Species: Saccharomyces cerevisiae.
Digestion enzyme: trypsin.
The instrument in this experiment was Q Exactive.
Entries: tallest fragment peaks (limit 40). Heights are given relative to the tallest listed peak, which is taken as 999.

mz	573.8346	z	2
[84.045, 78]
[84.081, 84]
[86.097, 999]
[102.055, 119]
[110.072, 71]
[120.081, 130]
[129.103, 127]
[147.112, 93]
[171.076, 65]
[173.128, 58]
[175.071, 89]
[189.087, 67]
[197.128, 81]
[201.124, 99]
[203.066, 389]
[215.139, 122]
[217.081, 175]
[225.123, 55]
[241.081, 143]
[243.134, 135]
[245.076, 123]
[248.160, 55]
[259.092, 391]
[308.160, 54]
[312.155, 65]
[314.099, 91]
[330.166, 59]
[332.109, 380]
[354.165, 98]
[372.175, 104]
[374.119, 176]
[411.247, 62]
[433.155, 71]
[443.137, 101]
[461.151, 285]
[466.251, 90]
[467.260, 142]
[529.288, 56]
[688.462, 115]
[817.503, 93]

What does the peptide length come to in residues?
Its length is 10 residues.

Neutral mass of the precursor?
1145.655 Da [(m/z − 1.00728) × 2].

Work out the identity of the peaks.
- imm(E-H2O), 84.045
- imm(K-NH3), 84.081
- imm(L/I), 86.097
- imm(E), 102.055
- y1-H2O, 129.103
- y1, 147.112
- a2, 189.087
- b2, 217.081
- y2, 248.160
- b3-H2O, 312.155
- b3, 330.166
- y6, 688.462
- y7, 817.503

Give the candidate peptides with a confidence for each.
- TDLEILTLTK | 0.99

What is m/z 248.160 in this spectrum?
The peak at m/z 248.160 is the ion y2, which here means the last 2 residues (TK), charge 1+.

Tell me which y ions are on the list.
y1, y2, y6 and y7.

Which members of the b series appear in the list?
b2 and b3.